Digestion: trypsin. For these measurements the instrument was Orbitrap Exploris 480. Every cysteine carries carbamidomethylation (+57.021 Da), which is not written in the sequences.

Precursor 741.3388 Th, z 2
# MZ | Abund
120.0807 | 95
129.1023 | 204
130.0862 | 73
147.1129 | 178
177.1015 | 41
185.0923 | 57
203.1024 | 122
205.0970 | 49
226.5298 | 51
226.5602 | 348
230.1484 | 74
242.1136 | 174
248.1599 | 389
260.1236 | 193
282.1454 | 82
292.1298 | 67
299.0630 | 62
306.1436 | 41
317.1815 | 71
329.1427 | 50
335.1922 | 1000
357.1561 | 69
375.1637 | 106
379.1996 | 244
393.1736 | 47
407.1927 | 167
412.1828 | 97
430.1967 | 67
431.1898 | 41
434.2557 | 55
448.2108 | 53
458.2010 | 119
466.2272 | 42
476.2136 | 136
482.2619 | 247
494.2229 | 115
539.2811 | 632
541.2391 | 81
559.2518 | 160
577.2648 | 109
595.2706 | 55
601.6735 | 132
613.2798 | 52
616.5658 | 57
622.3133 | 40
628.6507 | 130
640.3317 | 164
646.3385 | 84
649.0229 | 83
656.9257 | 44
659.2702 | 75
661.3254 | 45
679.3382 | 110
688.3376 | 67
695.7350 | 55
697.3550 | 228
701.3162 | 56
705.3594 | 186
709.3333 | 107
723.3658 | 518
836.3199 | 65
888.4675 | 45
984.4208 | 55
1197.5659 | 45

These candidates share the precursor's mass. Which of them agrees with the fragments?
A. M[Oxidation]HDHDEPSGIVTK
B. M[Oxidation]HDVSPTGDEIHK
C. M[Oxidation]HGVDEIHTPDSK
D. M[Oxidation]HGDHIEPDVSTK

D; M[Oxidation]HGDHIEPDVSTK.

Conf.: very high
Assignments: 335.1922 is y3; 248.1599 is y2; 129.1023 is y1-H2O; 147.1129 is y1; 458.2010 is b8-H2O^2+; 709.3333 is precursor-CH4SO^2+; 646.3385 is y6; 659.2702 is b12-H2O^2+; 230.1484 is y2-H2O; 130.0862 is y1-NH3; 317.1815 is y3-H2O; 836.3199 is b7; 984.4208 is b9-CH4SO; 434.2557 is y4; 888.4675 is y8; 1197.5659 is y11